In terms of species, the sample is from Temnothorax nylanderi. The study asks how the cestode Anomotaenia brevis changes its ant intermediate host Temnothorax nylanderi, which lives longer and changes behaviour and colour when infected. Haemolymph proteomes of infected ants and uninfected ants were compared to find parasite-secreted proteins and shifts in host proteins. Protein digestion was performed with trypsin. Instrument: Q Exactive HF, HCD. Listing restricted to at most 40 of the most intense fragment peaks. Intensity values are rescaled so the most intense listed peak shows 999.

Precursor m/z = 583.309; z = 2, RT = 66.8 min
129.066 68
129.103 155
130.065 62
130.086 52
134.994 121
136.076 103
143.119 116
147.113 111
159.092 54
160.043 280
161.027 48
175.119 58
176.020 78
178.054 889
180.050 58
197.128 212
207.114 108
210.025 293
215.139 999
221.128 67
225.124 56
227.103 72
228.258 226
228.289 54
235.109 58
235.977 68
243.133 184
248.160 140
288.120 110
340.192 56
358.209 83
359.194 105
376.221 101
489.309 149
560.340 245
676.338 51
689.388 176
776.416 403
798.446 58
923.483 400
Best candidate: EIFSEALQTK (0.99)
PTMs: none
Molecular formula: C52H84N12O18
Stretches of unproven order: E1-I2
Marked peaks:
| m/z | ion |
|---|---|
| 215.14 | a2 |
| 776.42 | y7 |
| 923.48 | y8 |
| 560.34 | y5 |
| 243.13 | b2 |
| 689.39 | y6 |
| 129.10 | y1-H2O |
| 489.31 | y4 |
| 248.16 | y2 |
| 147.11 | y1 |
| 288.12 | internal SEA |
| 207.11 | internal FS-CO |
| 359.19 | y3-NH3 |
| 376.22 | y3 |
| 358.21 | y3-H2O |
| 235.11 | internal FS |
| 225.12 | b2-H2O |
| 130.09 | y1-NH3 |